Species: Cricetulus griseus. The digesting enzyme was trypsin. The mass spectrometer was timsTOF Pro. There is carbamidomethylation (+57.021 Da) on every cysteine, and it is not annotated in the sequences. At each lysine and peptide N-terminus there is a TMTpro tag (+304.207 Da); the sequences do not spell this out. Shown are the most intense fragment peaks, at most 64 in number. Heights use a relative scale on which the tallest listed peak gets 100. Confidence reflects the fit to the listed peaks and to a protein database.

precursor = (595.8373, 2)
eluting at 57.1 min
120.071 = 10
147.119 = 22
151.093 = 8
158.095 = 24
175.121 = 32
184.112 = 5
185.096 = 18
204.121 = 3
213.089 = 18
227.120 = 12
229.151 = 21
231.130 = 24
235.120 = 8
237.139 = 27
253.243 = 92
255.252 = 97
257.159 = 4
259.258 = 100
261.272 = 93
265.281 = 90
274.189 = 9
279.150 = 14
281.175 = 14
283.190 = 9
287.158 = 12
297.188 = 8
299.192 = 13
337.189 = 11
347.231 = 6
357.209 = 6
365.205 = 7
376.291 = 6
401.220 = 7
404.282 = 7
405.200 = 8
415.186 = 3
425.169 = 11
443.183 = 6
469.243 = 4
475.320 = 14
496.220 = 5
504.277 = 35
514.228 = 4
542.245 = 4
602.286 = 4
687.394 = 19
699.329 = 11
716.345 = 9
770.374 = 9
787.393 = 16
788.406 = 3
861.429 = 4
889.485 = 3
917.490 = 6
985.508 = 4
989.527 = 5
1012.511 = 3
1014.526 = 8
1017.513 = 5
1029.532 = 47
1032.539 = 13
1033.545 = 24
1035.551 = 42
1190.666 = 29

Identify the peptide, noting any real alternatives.
VAPDTEVR (0.99)

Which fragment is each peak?
y1-NH3 (158.095) | y1 (175.121) | y2-NH3 (257.159) | y2 (274.189) | a1 (376.291) | b1 (404.282) | b2 (475.320) | y4 (504.277) | b4 (687.394) | y6-NH3 (699.329) | y7-NH3 (770.374) | y7 (787.393) | b6 (917.490) | precursor (1190.666)

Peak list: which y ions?
y1, y2, y4 and y7.